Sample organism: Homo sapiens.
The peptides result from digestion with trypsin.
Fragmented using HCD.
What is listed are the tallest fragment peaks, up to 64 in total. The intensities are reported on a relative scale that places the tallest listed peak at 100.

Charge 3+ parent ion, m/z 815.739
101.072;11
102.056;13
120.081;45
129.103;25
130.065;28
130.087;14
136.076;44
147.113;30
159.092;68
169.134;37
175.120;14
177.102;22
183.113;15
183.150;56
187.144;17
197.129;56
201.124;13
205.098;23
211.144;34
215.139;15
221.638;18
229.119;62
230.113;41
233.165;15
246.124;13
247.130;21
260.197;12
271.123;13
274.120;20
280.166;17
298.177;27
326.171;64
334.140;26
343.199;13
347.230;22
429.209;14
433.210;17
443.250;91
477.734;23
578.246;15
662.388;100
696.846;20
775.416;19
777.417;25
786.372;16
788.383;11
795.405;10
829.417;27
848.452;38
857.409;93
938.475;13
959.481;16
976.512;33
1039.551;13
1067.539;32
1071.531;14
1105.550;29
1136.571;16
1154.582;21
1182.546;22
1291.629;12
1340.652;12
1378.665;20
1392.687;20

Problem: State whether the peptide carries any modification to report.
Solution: Negative.

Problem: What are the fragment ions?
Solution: 147.113 y1, 260.197 y2, 347.230 y3, 662.388 y6, 777.417 y7, 848.452 y8, 976.512 y9, 1105.550 y10, 1291.629 y11, 1378.665 y12, 786.372 b7, 857.409 b8, 429.209 b8^2, 477.734 b9^2, 1067.539 b10, 1154.582 b11, 1340.652 b12, 129.103 y1-H2O, 130.087 y1-NH3, 201.124 y4-NH3^2, 959.481 y9-NH3, 271.123 b2-NH3, 1136.571 b11-H2O, 829.417 a8, 1039.551 a10, 183.150 internal PI-CO, 211.144 internal PI, 246.124 internal SW-CO, 274.120 internal SW, 280.166 internal PIS-H2O, 298.177 internal PIS, 101.072 immonium Q, 102.056 immonium E, 120.081 immonium F, 159.092 immonium W

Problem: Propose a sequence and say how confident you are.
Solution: MRPASWGAPISWEQADPFASLK
Confidence in the match: 99%

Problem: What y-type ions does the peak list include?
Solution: y1, y2, y3, y6, y7, y8, y9, y10, y11 and y12.

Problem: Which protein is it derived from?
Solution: Hippocampus abundant transcript 1 protein (MFSD14A, Q96MC6), residues 217 to 238.

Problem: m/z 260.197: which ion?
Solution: The peak at m/z 260.197 is assigned to y2, which represents the last 2 residues (LK), charge 1+.

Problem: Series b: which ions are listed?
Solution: b7, b8, b9, b10, b11 and b12.